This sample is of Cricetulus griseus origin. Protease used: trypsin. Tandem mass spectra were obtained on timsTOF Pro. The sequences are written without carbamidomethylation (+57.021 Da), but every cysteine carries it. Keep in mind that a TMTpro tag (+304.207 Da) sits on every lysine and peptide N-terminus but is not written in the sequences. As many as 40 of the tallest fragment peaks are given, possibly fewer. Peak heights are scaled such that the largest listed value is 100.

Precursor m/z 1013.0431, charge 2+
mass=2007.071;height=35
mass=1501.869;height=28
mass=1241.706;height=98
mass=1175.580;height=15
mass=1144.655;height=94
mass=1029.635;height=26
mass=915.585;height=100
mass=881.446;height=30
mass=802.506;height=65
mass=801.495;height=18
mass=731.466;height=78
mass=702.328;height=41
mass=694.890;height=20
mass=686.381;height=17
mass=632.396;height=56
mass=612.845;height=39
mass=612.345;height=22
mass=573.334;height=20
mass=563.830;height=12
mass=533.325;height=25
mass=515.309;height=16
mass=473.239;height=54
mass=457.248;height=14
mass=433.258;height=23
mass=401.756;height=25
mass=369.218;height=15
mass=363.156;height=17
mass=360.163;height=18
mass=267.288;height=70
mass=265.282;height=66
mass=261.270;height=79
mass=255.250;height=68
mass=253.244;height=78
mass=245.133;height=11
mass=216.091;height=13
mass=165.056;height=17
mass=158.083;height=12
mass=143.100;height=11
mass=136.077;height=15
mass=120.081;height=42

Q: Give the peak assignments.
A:
ion	m/z
y(7)	881.446
b(2) +VE	533.325
b(3) +V	632.396
b(4) +V	731.466
b(5) +A	802.506
b(6) +I	915.585
b(7) +N	1029.635
b(8) +D	1144.655
b(9) +P	1241.706
b(11) +FI	1501.869
b(2)-H2O	515.309
internal DPFI	473.239
immonium F	120.081
immonium Y	136.077

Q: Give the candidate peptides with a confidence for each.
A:
1) VEVVAINDPFIDLNY (99%)

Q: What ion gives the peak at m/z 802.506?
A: The ion observed at m/z 802.506 is b(5). It represents the first 5 residues (VEVVA), charge 1+.

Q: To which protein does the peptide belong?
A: Glyceraldehyde-3-phosphate dehydrogenase (GAPDH, P17244), residues 26 to 40 (other genes whose proteins hold it: 4).